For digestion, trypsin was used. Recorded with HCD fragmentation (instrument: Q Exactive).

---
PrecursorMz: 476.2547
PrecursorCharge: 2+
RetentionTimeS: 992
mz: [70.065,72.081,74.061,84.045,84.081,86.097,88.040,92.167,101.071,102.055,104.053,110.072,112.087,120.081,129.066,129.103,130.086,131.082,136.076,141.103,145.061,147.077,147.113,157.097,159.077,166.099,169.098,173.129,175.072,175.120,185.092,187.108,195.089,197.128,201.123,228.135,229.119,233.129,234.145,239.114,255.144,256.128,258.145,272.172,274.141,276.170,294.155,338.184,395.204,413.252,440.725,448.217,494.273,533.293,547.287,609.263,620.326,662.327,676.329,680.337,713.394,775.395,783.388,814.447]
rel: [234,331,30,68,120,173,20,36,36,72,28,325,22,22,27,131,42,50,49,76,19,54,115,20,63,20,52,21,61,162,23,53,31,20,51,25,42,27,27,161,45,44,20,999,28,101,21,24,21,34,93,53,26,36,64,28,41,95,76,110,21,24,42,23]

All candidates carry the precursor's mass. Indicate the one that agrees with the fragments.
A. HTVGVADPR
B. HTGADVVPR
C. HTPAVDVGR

Answer: A
For the b and y ions, the match counts are 9 for A, 6 for B and 4 for C.

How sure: 0.99
Fragment ions: Imm-P (70.065), Imm-V (72.081), Imm-T (74.061), Imm-D (88.040), Imm-H (110.072), Imm-R-NH3 (112.087), VG-CO internal (129.103), VG internal (157.097), TV-CO internal (173.129), y1 (175.120), TV internal (201.123), GVA internal (228.135), b2 (239.114), y2-NH3 (255.144), TVG internal (258.145), y2 (272.172), b3 (338.184), b4 (395.204), b5 (494.273), b7-H2O (662.327), b7 (680.337), y7 (713.394), y8 (814.447)